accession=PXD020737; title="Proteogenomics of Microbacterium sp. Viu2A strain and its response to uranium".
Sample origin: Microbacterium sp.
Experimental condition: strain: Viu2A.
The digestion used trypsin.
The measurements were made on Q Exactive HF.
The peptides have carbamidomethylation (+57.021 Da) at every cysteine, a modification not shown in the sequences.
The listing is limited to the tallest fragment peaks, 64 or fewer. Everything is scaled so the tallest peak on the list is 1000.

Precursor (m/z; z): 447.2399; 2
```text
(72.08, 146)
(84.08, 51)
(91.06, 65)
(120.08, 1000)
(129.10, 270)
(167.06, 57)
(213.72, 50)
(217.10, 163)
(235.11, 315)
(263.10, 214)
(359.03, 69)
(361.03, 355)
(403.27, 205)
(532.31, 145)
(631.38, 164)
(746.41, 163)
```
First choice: FDVEGAKK - 0.99
Elemental formula: C40H64N10O13
Theoretical neutral mass: 892.4654 Da
Bond coverage: 4 of 7
Precursor neutral mass: 892.465 Da
Order not shown by the fragments: G5-K8
Marked peaks: 72.08 = imm(V) | 84.08 = imm(K-NH3) | 120.08 = imm(F) | 129.10 = y1-H2O+ | 235.11 = a2+ | 263.10 = b2+ | 403.27 = y4+ | 532.31 = y5+ | 631.38 = y6+ | 746.41 = y7+